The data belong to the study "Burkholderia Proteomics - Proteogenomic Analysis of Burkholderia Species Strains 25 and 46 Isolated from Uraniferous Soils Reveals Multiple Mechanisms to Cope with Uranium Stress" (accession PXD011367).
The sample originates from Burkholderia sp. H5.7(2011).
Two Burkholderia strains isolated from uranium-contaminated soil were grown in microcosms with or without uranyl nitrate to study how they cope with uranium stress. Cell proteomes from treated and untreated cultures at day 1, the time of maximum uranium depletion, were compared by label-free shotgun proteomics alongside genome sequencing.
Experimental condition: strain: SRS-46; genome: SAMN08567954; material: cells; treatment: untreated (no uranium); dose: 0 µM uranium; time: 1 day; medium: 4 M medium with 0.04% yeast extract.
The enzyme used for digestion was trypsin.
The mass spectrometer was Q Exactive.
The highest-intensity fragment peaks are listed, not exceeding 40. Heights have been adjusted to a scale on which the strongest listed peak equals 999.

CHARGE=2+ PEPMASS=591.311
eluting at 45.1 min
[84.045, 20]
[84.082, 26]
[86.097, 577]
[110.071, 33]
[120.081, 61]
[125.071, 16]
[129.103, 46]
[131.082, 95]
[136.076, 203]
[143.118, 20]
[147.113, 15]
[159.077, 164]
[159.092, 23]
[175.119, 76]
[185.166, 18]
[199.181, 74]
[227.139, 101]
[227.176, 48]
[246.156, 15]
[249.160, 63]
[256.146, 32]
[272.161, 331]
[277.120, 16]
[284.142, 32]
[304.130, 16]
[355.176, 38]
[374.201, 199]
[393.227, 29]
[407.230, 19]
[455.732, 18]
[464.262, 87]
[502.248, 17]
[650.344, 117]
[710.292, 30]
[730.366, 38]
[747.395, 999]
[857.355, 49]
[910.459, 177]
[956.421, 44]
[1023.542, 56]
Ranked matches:
* SALYPWAFAR - 99%
Intensity explained: 84% | Bonds covered: 8 of 9 | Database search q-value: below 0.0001 | Neutral mass: 1180.607 Da | Residues whose order the peaks leave open: S1-A2
Ion assignments: Imm-L/I at 86.10, Imm-F at 120.08, a2 at 131.08, Imm-Y at 136.08, b2 at 159.08, Imm-W at 159.09, y1 at 175.12, y2 at 246.16, int PW-CO at 256.15, b3 at 272.16, int PW at 284.14, int PWA at 355.18, y6 2+ at 374.20, y3 at 393.23, y7 2+ at 455.73, y4 at 464.26, int PWAF at 502.25, y5 at 650.34, y6-NH3 at 730.37, y6 at 747.40, y7 at 910.46, y8 at 1023.54